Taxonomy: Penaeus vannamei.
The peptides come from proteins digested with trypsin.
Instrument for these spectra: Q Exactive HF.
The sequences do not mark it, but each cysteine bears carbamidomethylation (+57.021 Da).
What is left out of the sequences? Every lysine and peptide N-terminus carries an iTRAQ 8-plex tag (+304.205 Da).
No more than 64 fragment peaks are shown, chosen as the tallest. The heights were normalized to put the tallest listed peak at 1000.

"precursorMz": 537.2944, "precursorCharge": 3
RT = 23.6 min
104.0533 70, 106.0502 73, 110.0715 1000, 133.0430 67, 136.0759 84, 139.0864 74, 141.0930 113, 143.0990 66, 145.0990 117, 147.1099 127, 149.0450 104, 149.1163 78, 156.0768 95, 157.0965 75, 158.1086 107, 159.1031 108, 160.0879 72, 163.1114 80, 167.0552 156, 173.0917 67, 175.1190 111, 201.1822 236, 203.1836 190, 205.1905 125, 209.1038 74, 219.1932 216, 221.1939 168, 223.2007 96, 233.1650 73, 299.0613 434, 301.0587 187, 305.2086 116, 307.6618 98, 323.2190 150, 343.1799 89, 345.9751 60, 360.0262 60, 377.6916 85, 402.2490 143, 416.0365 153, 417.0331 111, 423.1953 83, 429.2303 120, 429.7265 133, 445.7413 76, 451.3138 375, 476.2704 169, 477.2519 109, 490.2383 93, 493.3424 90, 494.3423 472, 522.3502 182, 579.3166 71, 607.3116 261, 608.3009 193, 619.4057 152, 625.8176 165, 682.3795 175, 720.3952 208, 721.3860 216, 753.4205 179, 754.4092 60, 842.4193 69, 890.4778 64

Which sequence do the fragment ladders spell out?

Since the precursor at m/z 537.2944 has charge 3+, its neutral mass is 1608.861 Da.

y-ion series, C-terminus onward, starting at 19.018 (water plus a proton):
y1 451.3138: +432.2960 = K(+304.21)
y2 522.3502: +71.0364 = A
y3 682.3795: +160.0293 = C(+57.02)
y4 753.4205: +71.0410 = A
y5 890.4778: +137.0573 = H
How far from the last y ion to MH+? 719.39 = residues left unassigned

The b series is read from the N-terminus and starts from a proton (1.007):
b2 476.2704: +475.2631 = a gap that may be G + N, after taking off the terminal +304.21 (this step gives no order)
b3 607.3116: +131.0412 = M
b4 720.3952: +113.0836 = L/I

These steps get as far as [gap 475.2631]MLHACAK, leaving the gaps open. Any L could be I.

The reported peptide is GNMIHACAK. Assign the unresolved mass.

(+304.21)-GN weighs 475.270, for the gap of 475.2631.
Whole peptide: calculated 1608.869 Da, measured 1608.861.

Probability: 99%
Fragment ions: M immonium (104.0533) | H immonium (110.0715) | C(cam) immonium (133.0430) | cleaved tag (305.2086) | b5^2+ (429.2303) | y5^2+ (445.7413) | y1 (451.3138) | b2 (476.2704) | y2 (522.3502) | a3 (579.3166) | b3 (607.3116) | y3 (682.3795) | b4 (720.3952) | y4 (753.4205) | y5 (890.4778)